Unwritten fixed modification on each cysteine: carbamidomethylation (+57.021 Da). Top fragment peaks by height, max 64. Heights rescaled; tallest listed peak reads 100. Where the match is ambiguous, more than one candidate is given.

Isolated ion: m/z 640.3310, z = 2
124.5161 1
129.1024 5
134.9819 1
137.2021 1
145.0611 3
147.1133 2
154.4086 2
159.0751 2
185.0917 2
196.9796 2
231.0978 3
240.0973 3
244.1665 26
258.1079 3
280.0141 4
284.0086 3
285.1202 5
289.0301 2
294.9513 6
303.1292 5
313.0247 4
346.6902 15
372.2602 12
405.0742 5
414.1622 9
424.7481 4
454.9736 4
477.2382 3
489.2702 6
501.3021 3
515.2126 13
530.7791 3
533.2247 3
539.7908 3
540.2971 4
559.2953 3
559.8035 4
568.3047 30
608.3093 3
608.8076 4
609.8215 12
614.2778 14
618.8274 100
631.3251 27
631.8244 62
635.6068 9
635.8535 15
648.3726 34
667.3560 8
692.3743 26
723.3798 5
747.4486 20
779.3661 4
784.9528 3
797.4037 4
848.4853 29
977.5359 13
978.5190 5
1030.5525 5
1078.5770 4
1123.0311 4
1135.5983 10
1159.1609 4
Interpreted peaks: 631.8244 [precursor-NH3++], 648.3726 [y5], 568.3047 [y10++], 848.4853 [y7], 631.3251 [precursor-H2O++], 244.1665 [y2], 747.4486 [y6], 614.2778 [b6-H2O], 515.2126 [b5-H2O], 977.5359 [y8], 372.2602 [y3], 1135.5983 [y10], 414.1622 [b4-H2O], 489.2702 [y8++], 129.1024 [y1-H2O], 303.1292 [b3], 285.1202 [b3-H2O], 1078.5770 [y9], 424.7481 [y7++], 779.3661 [b7], 501.3021 [y4], 559.2953 [y10-H2O++], 533.2247 [b5], 539.7908 [y9++], 145.0611 [b1], 477.2382 [internal ETVF], 530.7791 [y9-H2O++], 231.0978 [internal TE], 147.1133 [y1], 159.0751 [internal GT]
Candidate: [Carbamyl]-TGTETVFEKPK (99%)
Molecular formula: C56H90N14O20
Calculated mass: 1278.6456 Da
Matched intensity: 57%
Bonds covered: 10 of 10
From protein: Musculoskeletal embryonic nuclear protein 1 (MUSTN1, Q8IVN3)
Taxon: Homo sapiens

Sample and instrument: Sampled organism(s): Homo sapiens. Proteins were subjected to digestion with trypsin. Fragmentation | HCD.